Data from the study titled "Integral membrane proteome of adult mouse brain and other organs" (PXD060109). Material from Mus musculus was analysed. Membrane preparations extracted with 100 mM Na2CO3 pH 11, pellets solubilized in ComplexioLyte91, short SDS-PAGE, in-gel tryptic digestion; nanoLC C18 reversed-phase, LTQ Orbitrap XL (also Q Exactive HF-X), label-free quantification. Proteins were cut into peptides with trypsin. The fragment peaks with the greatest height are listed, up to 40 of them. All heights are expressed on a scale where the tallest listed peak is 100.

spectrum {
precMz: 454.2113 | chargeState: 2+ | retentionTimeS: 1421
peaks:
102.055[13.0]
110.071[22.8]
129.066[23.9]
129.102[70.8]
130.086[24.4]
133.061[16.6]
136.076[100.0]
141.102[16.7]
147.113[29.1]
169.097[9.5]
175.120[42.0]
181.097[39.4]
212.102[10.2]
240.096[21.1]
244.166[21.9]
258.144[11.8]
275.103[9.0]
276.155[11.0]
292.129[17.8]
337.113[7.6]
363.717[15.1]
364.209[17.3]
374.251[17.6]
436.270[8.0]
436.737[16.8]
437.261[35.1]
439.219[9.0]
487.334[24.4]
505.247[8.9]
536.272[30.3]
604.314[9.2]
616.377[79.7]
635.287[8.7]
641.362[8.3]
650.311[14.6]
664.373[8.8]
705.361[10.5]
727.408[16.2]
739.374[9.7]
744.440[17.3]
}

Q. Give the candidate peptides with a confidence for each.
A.
* EQNPYEK, probability 99%

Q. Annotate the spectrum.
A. 136.076: Y immonium, 129.102: y1-H2O, 536.272: y4, 147.113: y1, 130.086: y1-NH3, 240.096: b2-H2O, 650.311: y5, 102.055: a1, 258.144: y2-H2O, 276.155: y2, 439.219: y3